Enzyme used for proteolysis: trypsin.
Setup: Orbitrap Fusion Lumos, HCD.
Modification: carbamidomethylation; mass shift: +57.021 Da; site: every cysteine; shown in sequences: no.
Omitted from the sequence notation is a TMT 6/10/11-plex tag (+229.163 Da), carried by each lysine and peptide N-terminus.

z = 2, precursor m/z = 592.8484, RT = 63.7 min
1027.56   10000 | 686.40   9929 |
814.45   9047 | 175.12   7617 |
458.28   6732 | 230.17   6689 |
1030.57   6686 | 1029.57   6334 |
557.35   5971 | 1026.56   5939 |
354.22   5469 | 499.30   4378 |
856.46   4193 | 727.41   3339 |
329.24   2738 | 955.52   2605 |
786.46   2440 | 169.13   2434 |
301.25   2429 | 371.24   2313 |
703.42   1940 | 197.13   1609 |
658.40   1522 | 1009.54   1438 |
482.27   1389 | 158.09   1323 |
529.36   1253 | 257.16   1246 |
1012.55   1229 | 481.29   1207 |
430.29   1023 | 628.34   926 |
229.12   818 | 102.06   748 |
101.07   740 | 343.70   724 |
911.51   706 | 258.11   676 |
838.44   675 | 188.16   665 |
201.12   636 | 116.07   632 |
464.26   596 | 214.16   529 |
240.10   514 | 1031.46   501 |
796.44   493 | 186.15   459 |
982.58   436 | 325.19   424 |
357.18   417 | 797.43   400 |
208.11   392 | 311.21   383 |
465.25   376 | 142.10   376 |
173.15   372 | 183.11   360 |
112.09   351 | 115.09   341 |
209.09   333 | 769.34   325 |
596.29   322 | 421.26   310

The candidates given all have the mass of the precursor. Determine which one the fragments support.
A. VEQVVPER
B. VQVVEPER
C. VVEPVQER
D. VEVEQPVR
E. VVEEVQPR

Answer: D

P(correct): 99%
Peak identities: [(101.07, "immonium Q"), (102.06, "immonium E"), (112.09, "immonium R-NH3"), (158.09, "y1-NH3"), (169.13, "internal PV-CO"), (175.12, "y1"), (197.13, "internal PV"), (201.12, "internal EV-CO"), (229.12, "internal EV"), (230.17, "tag ion"), (240.10, "internal EQ-H2O"), (257.16, "y2-NH3"), (258.11, "internal EQ"), (301.25, "a1"), (325.19, "internal QPV"), (329.24, "b1"), (354.22, "y3-NH3"), (357.18, "internal VEQ"), (371.24, "y3"), (430.29, "a2"), (458.28, "b2"), (481.29, "y4-H2O"), (482.27, "y4-NH3"), (499.30, "y4"), (529.36, "a3"), (557.35, "b3"), (628.34, "y5"), (658.40, "a4"), (686.40, "b4"), (727.41, "y6"), (786.46, "a5"), (796.44, "b5-H2O"), (797.43, "b5-NH3"), (814.45, "b5"), (838.44, "y7-H2O"), (856.46, "y7"), (911.51, "b6")]